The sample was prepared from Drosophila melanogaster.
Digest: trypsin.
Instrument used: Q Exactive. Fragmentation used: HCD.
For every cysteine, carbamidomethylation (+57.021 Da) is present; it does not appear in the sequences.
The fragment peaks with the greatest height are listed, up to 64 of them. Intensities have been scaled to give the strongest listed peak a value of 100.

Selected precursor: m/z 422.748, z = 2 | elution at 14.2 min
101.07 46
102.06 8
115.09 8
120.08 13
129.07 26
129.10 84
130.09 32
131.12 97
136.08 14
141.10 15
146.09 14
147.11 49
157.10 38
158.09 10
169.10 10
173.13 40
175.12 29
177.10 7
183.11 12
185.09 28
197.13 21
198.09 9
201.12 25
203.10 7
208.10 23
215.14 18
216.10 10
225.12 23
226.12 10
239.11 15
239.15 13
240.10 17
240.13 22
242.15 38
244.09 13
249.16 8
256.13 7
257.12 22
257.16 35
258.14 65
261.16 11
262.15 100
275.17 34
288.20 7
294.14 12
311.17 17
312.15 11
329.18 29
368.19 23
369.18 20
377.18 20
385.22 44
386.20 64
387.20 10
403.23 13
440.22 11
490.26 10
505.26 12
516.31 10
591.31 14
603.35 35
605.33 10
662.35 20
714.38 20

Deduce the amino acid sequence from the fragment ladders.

Since the precursor at m/z 422.748 has charge 2+, its neutral mass is 843.481 Da.

y ladder (C-terminus first), start = water + proton (19.018):
y1 147.11: +128.09 = K
y2 275.17: +128.06 = Q
y3 403.23: +128.06 = Q
y4 516.31: +113.08 = L/I
y5 603.35: +87.04 = S
How far from the last y ion to MH+? 241.14 = a gap (could be L/I + Q, in either order)

The b-ion series, read from the N-terminus, with a start of 1.007 (one proton):
b2 242.15: +241.14 = a gap (could be L/I + Q, in either order)
b3 329.18: +87.03 = S

So far the sequence reads <241.14>SLQQK, with masses in place of the unread parts. Any L could be I.

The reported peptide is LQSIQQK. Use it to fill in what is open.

LQ accounts for the 241.14 gap (calc. 241.143).
The peptide's calculated mass is 843.481 Da.

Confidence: 99%
Fragment assignments:
* 147.11 = y1 +K
* 275.17 = y2 +Q
* 403.23 = y3 +Q
* 516.31 = y4 +I
* 603.35 = y5 +S
* 242.15 = b2 +LQ
* 329.18 = b3 +S
* 129.10 = y1-H2O
* 130.09 = y1-NH3
* 257.16 = y2-H2O
* 258.14 = y2-NH3
* 385.22 = y3-H2O
* 386.20 = y3-NH3
* 714.38 = y6-NH3
* 225.12 = b2-NH3
* 311.17 = b3-H2O
* 312.15 = b3-NH3
* 101.07 = Imm-Q